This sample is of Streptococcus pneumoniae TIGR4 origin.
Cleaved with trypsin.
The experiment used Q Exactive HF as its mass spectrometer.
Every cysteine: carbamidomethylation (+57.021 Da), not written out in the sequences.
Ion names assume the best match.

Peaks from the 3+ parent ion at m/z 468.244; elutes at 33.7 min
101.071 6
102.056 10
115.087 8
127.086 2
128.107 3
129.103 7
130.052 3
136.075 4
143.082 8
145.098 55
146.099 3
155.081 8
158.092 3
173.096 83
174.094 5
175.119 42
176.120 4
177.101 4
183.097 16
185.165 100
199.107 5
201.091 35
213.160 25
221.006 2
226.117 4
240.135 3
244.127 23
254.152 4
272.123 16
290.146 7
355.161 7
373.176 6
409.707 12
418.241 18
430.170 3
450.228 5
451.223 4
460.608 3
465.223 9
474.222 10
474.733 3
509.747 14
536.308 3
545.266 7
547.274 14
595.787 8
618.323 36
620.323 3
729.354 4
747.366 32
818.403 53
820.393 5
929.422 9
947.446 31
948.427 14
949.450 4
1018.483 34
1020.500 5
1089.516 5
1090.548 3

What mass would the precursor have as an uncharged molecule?
The value is 1401.710 Da, the product of (m/z − 1.00728) and 3.

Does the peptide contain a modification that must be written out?
No modification to report.

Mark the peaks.
175.119 is y1, 290.146 is y2, 418.241 is y3, 618.323 is y5, 747.366 is y6, 818.403 is y7, 409.707 is y7++, 947.446 is y8, 474.222 is y8++, 1018.483 is y9, 509.747 is y9++, 1089.516 is y10, 545.266 is y10++, 595.787 is y11++, 213.160 is b2, 158.092 is y1-NH3, 729.354 is y6-H2O, 929.422 is y8-H2O, 465.223 is y8-H2O++, 185.165 is a2, 115.087 is internal AA-CO, 143.082 is internal AA, 272.123 is internal AAE, 355.161 is internal EKD-H2O, 373.176 is internal EKD, 102.056 is imm(E), 176.120 is y1 M+1

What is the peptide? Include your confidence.
IVTAAEAEAEKDR - firm

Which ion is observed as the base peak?
m/z 185.165 corresponds to a2, i.e. the first 2 residues (IV), charge 1+, minus CO.